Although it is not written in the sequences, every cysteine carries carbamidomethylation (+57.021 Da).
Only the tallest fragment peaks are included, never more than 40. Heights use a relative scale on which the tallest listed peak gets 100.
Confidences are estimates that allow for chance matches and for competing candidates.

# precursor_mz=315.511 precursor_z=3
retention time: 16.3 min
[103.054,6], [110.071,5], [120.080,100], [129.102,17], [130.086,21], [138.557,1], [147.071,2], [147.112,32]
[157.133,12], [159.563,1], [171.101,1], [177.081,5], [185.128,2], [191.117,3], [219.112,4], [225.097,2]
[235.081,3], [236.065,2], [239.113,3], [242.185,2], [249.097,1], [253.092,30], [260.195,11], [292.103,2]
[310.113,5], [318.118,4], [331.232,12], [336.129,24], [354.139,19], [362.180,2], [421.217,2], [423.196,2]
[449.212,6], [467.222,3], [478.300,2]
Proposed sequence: DHTLFALK
Estimated probability: 0.99
Also possible: none found
Mods: none
Explained intensity: 90%
Residues whose order the peaks leave open: D1-H2
Peak labels:
* 147.112 = y(1)+
* 260.195 = y(2)+
* 331.232 = y(3)+
* 478.300 = y(4)+
* 253.092 = b(2)+
* 354.139 = b(3)+
* 467.222 = b(4)+
* 129.102 = y(1)-H2O+
* 130.086 = y(1)-NH3+
* 242.185 = y(2)-H2O+
* 235.081 = b(2)-H2O+
* 336.129 = b(3)-H2O+
* 449.212 = b(4)-H2O+
* 225.097 = a(2)+
* 157.133 = internal-AL-CO
* 185.128 = internal-AL
* 191.117 = internal-FA-CO
* 219.112 = internal-FA
* 239.113 = internal-HT
* 110.071 = imm H
* 120.080 = imm F

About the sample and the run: Protein cleavage by trypsin. Fragment spectra were generated by HCD and measured on Q Exactive HF.